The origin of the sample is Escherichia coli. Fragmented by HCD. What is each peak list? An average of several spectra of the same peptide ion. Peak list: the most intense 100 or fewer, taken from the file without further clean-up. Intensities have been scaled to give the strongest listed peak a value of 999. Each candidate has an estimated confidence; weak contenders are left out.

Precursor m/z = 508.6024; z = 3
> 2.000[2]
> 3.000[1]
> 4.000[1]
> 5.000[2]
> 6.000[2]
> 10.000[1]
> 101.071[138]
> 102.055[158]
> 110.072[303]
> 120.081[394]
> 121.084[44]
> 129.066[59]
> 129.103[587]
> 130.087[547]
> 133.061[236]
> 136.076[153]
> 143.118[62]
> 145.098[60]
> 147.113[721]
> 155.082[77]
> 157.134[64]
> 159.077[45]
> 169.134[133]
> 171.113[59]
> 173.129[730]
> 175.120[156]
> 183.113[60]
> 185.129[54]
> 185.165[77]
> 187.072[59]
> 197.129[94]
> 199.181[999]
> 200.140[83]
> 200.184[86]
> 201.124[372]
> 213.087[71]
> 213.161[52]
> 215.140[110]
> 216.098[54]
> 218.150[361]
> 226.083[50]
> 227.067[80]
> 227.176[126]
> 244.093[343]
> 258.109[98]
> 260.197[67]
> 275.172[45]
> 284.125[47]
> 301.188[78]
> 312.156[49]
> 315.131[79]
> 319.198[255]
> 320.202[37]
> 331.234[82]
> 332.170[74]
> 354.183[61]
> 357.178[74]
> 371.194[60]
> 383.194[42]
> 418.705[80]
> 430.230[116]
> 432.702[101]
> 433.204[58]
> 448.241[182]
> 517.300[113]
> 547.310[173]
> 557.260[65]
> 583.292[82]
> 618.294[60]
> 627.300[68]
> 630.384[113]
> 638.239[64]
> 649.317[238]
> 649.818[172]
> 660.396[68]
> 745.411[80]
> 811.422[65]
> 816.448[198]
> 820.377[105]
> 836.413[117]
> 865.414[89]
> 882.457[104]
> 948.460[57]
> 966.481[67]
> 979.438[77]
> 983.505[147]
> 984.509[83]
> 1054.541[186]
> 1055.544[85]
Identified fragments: 147.113 is y1 +K, 218.150 is y2 +A, 319.198 is y3 +T, 448.241 is y4 +E, 547.310 is y5 +V, 660.396 is y6 +I, 811.422 is y7 +E[Cation:Na], 882.457 is y8 +A, 983.505 is y9 +T, 1054.541 is y10 +A, 649.317 is y12++ +DQ, 227.176 is b2 +LI, 129.103 is y1-H2O, 130.087 is y1-NH3, 200.140 is y2-H2O, 201.124 is y2-NH3, 301.188 is y3-H2O, 430.230 is y4-H2O, 966.481 is y9-NH3, 583.292 is y11-NH3++, 199.181 is a2, 185.165 is int. IV-CO, 213.161 is int. IV, 216.098 is int. DQ-CO, 244.093 is int. DQ, 315.131 is int. DQA, 357.178 is int. IDQ, 101.071 is immonium Q, 102.055 is immonium E, 200.184 is a2 iso1, 320.202 is y3 iso1, 649.818 is y12++ iso1, 984.509 is y9 iso1, 1055.544 is y10 iso1
Sequence: LIDQATAEIVETAK with a sodium ion in place of a proton (+21.982 Da); the site is not settled - 99%